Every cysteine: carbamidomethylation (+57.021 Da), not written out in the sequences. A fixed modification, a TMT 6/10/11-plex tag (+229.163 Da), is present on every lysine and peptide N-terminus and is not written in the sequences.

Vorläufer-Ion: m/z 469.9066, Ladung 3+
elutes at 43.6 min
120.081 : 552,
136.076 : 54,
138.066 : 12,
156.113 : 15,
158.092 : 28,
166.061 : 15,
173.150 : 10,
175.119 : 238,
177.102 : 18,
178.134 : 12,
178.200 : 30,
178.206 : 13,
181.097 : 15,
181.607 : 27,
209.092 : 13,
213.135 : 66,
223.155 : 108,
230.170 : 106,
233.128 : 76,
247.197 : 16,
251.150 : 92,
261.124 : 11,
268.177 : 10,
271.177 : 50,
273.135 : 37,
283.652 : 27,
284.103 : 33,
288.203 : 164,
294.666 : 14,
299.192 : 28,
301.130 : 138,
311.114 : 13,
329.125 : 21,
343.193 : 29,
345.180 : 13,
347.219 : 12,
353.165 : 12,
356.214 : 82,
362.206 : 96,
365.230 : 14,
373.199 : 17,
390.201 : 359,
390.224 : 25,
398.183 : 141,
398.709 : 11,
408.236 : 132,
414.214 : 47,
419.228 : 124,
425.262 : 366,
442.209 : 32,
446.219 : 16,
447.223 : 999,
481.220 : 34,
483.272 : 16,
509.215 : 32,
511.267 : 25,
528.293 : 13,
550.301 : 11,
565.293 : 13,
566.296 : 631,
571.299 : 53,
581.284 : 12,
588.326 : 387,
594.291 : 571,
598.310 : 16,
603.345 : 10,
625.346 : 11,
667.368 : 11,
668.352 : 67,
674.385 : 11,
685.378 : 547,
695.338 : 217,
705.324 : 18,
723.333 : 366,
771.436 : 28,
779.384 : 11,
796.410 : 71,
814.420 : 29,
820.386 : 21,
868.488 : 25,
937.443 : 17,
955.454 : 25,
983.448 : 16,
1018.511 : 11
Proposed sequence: CGFEPYHIR [99%]
Modified residues: only the fixed ones; Molecular formula: C61[13C]4H95N16[15N]O16S; Calculated mass: 1406.6968 Da; Share of listed intensity explained: 90%; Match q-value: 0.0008; Precursor neutral mass: 1406.698 Da; Stretches of unproven order: none
Annotated peaks: 175.119 [y1], 288.203 [y2], 425.262 [y3], 213.135 [y3^2], 588.326 [y4], 294.666 [y4^2], 685.378 [y5], 343.193 [y5^2], 814.420 [y6], 1018.511 [y8], 390.201 [b1], 447.223 [b2], 594.291 [b3], 723.333 [b4], 820.386 [b5], 983.448 [b6], 158.092 [y1-NH3], 271.177 [y2-NH3], 408.236 [y3-NH3], 571.299 [y4-NH3], 668.352 [y5-NH3], 796.410 [y6-H2O], 398.709 [y6-H2O^2], 705.324 [b4-H2O], 362.206 [a1], 419.228 [a2], 566.296 [a3], 695.338 [a4], 955.454 [a6], 223.155 [internal HI-CO], 233.128 [internal PY-CO], 251.150 [internal HI], 261.124 [internal PY], 273.135 [internal YH-CO], 301.130 [internal YH], 398.183 [internal PYH], 414.214 [internal YHI], 511.267 [internal PYHI], 120.081 [imm. F], 136.076 [imm. Y], 230.170 [cleaved tag]

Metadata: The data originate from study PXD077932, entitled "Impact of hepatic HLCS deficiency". This sample is of Mus musculus origin. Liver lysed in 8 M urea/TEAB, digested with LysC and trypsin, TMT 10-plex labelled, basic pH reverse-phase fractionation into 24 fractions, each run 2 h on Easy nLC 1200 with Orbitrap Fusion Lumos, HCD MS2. Conditions of this sample: run type: fraction series; material: liver; genotype: Hlcs floxed; time: 24 h fasted; tmt mix: eGFP-injected control and iCre-injected Hlcs liver knockout; fraction: 13. Protease: trypsin. Mass spectrometer: Orbitrap Fusion Lumos. Fragmentation method: HCD.